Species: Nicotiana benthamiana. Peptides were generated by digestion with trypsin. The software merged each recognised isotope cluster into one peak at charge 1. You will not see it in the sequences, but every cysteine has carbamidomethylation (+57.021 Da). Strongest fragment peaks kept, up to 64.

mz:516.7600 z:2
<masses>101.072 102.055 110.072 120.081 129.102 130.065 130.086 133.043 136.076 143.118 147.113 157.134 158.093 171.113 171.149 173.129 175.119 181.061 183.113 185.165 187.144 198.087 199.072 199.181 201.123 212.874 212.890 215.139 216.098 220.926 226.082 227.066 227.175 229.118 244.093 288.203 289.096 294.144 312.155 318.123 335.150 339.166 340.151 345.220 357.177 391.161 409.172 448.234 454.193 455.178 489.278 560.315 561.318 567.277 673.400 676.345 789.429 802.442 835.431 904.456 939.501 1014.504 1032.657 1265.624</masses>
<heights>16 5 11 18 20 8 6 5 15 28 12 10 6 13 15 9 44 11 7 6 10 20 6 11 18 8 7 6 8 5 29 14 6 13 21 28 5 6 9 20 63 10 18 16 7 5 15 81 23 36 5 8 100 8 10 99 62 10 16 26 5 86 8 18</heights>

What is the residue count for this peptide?
8 residues long.

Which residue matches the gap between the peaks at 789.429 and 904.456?
The two peaks differ by 115.027; this matches aspartate (D), residue mass 115.027.

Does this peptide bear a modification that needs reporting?
No, none.

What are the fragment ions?
- 101.07: a1
- 133.04: imm C(cam)
- 158.09: y1-NH3
- 175.12: y1
- 199.18: LI-CO internal
- 201.12: DL-CO internal
- 216.10: a2
- 226.08: b2-H2O
- 227.07: b2-NH3
- 227.18: LI internal
- 229.12: DL internal
- 244.09: b2
- 318.12: y2-NH3
- 335.15: y2
- 339.17: b3-H2O
- 340.15: b3-NH3
- 357.18: b3
- 448.23: y3
- 454.19: b4-H2O
- 455.18: b4-NH3
- 561.32: y4
- 567.28: b5-H2O
- 676.35: y5
- 789.43: y6
- 904.46: y7

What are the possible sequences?
QDLDLICR
Match probability: 0.99